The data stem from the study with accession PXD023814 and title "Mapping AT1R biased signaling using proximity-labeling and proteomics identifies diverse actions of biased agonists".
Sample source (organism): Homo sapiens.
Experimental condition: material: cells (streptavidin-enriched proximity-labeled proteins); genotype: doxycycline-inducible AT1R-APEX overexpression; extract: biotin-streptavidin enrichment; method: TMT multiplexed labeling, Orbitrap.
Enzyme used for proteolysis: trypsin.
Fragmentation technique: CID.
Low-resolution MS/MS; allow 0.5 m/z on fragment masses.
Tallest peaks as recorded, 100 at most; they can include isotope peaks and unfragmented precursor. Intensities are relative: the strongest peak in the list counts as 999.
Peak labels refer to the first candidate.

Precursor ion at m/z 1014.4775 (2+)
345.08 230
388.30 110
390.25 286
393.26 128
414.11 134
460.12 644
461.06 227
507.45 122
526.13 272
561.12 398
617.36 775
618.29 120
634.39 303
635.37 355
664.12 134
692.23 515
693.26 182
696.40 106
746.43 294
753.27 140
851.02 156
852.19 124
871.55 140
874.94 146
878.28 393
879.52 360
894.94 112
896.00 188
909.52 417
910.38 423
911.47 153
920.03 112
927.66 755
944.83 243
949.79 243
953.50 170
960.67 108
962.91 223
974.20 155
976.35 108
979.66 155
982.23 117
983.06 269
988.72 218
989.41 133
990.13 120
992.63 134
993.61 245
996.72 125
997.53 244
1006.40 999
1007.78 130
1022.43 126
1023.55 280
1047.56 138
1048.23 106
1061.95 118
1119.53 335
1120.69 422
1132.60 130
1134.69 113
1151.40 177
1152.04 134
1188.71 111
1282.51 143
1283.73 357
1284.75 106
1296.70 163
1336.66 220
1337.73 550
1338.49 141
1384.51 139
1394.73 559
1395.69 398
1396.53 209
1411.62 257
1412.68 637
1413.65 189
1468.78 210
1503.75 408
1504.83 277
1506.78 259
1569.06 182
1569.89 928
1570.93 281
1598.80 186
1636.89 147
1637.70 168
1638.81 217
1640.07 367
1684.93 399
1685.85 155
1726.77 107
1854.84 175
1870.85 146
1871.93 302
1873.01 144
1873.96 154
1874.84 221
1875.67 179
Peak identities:
- 617.36: y4
- 746.43: y5 +E
- 909.52: y6 +Y
- 1022.43: y7 +L
- 1336.66: y9 +WQ
- 345.08: b1 +(tmt)-D
- 460.12: b2 +D
- 561.12: b3 +T
- 692.23: b4 +M
- 878.28: b5 +W
- 1006.40: b6 +Q
- 1119.53: b7 +L
- 1282.51: b8 +Y
- 1411.62: b9 +E
- 414.11: y3-NH3
- 1132.60: y8-H2O
- 989.41: b6-NH3
- 664.12: a4
- 461.06: b2 iso1
- 618.29: y4 iso1
- 693.26: b4 iso1
Proposed peptide: (tmt)-DDTMWQLYEWQQR (confidence 99%)
Elemental formula: C88[13C]4H131N22[15N]O27S; Theoretical neutral mass: 2026.9410 Da; Intensity explained: 27%; Cleavages seen: 9 of 12; From protein: Pleckstrin homology domain-containing family A member 5 (PLEKHA5, Q9HAU0); Order taken from the database: W10-R13